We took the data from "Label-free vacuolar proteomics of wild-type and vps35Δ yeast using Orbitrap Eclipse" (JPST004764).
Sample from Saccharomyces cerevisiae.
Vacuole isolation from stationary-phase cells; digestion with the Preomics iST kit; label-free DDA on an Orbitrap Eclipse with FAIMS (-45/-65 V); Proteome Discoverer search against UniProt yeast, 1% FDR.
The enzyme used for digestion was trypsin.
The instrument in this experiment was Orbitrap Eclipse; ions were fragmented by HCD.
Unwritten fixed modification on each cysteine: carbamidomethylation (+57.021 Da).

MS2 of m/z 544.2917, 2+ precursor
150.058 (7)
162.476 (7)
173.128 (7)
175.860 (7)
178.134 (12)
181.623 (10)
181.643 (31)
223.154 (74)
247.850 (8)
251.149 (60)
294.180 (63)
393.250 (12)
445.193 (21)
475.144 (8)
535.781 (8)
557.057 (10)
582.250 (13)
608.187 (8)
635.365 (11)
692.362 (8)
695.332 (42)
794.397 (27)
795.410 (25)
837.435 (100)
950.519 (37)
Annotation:
m/z 294.180: y_2
m/z 393.250: y_3
m/z 635.365: y_5
m/z 837.435: y_7
m/z 950.519: y_8
m/z 251.149: b_2
m/z 582.250: b_5
m/z 695.332: b_6
m/z 794.397: b_7
m/z 223.154: a_2
m/z 535.781: precursor-NH3++
m/z 445.193: int. ISDE
Match: HISDELVFK [99%]
Calculated monoisotopic mass: 1086.5710 Da
Precursor error: -1.9 ppm
Explained intensity: 76%
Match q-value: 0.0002
Measured neutral mass: 1086.569 Da